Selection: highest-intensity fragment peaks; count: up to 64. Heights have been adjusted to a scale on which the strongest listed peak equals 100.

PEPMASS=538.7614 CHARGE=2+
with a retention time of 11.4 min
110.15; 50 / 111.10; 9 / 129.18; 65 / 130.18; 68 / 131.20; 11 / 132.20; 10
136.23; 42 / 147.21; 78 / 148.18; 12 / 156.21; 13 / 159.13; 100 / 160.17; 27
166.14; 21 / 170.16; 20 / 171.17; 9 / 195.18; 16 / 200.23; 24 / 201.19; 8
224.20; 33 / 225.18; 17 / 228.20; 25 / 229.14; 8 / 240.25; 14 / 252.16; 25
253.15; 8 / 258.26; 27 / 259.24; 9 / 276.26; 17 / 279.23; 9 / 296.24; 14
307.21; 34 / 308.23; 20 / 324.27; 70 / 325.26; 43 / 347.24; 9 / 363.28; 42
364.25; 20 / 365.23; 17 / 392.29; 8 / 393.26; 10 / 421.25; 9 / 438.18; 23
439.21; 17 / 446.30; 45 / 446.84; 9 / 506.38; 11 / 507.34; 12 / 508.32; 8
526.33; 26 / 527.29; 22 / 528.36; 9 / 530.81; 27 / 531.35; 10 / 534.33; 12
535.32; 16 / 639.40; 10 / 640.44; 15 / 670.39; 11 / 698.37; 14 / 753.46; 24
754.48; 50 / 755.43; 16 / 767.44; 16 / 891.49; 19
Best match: WHNIYSEK (confidence 99%)
Elemental formula: C50H69N13O14
Precursor mass error: -0.4 ppm
Explained intensity: 39%
Bond coverage: 6 of 7
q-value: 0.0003
From protein: Hexamerin 70a (Hex70a, A0A8U0WQF3)
Neutral mass: 1075.508 Da
Assignments: 110.15 -> immonium H, 129.18 -> y(1)-18, 130.18 -> y(1)-17, 136.23 -> immonium Y, 147.21 -> y(1), 258.26 -> y(2)-18, 276.26 -> y(2), 296.24 -> a(2), 324.27 -> b(2), 363.28 -> y(3), 392.29 -> b(6)-18^2, 421.25 -> b(3)-17, 438.18 -> b(3), 526.33 -> y(4), 534.33 -> b(4)-17, 639.40 -> y(5), 753.46 -> y(6)

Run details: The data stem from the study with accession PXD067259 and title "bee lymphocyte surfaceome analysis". Taxon: Apis mellifera. Experimental condition: material: hemocytes; extract: cell-surface tryptic shaving peptides. Proteins were digested with trypsin. Tandem mass spectra were obtained on Orbitrap Exploris 240 by means of HCD fragmentation. MS2 resolution: low (0.5 m/z tolerance).